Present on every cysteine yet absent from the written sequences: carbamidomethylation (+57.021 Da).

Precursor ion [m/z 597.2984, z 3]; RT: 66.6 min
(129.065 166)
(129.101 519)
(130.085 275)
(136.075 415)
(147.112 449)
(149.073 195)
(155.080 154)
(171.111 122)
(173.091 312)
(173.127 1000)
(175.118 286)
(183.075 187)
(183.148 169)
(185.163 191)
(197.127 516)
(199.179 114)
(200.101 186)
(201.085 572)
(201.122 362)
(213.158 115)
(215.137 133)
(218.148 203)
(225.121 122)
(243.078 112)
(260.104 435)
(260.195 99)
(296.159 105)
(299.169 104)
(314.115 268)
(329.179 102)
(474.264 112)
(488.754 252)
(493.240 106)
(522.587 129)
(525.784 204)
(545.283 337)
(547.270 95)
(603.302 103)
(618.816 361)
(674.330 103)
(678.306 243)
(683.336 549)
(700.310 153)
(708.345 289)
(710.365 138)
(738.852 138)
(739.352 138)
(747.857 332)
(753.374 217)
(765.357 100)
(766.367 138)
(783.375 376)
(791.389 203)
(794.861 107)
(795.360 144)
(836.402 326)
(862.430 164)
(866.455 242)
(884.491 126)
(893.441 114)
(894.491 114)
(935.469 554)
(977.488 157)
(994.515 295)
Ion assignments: 175.12: y1 +R | 474.26: y4 +EVA | 603.30: y5 +E | 766.37: y6 +Y | 525.78: y8^2 +RK | 618.82: y10^2 +AD | 683.34: y11^2 +E | 747.86: y12^2 +E | 783.38: y13^2 +A | 522.59: y13^3 | 225.12: b2 +(-17.03)-QI | 296.16: b3 +A | 674.33: y11-18^2 | 738.85: y12-18^2 | 197.13: a2 | 136.08: imm Y | 739.35: y12-18^2 isotope
Best candidate: (-17.03)-QIAEEADRKYEEVAR
ID confidence: probable, 90%
Modified residues: cyclisation to pyroglutamate on the N-terminus
Calculated monoisotopic mass: 1788.8642 Da
Protein: Tropomyosin alpha-3 chain-like (LOC115581997, A0A671UX99)
Residues: 118-132
Protein's organism: Sparus aurata
Likely interfering peptide: MQVQYPCIR, 2+, precursor 597.79. Ions: 260.10: b2 | 545.28: y4 | 708.35: y5 | 836.40: y6 | 935.47: y7

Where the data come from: Species: Sparus aurata. Conditions of this sample: material: skin mucus; treatment: repeated net-handling. Protease: trypsin. The experiment used Q Exactive as its mass spectrometer.